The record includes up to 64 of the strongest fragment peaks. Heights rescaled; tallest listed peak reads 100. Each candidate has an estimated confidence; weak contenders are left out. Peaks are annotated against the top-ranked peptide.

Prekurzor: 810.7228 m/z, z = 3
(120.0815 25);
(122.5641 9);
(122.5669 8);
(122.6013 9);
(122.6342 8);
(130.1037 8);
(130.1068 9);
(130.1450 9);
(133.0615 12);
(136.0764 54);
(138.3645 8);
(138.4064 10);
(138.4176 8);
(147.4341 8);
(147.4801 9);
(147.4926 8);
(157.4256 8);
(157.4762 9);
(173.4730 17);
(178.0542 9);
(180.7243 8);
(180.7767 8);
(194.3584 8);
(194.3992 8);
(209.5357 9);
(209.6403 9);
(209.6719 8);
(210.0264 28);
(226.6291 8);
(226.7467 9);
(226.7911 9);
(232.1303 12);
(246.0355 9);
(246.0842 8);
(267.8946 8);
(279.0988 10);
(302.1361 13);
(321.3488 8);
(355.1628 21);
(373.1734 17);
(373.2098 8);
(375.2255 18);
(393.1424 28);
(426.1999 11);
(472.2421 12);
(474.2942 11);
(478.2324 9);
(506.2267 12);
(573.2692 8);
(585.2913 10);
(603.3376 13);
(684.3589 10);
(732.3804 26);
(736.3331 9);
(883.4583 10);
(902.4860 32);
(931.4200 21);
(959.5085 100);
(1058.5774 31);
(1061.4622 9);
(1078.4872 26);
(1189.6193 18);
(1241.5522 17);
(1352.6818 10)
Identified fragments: [(120.0815, "imm(F)"), (136.0764, "imm(Y)"), (279.0988, "b_2"), (355.1628, "int. PEQ"), (375.2255, "y_3"), (393.1424, "b_3"), (426.1999, "int. PEQA"), (474.2942, "y_4"), (478.2324, "a_4"), (506.2267, "b_4"), (573.2692, "int. PEQAF"), (603.3376, "y_5"), (732.3804, "y_6"), (736.3331, "int. PEQAFY"), (902.4860, "y_8"), (931.4200, "b_8"), (959.5085, "y_9"), (1058.5774, "y_10"), (1061.4622, "b_9-NH3"), (1078.4872, "b_9"), (1189.6193, "y_11"), (1241.5522, "b_10"), (1352.6818, "y_12")]
Putative peptide: YDNLPEQAFYMVGGIEEVVEK (99%)
Molecular formula: C110H164N24O36S | Precursor mass error: +0.2 ppm | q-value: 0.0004 | Protein: ATP synthase subunit beta (atpD, Q1Q3H0) | Species: Kuenenia stuttgartiensis

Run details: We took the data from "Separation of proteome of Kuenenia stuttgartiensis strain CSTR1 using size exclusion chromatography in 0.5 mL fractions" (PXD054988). Organism of origin: Candidatus Kuenenia stuttgartensis. Enzyme: trypsin. The instrument was Orbitrap Fusion, and the fragmentation method was HCD.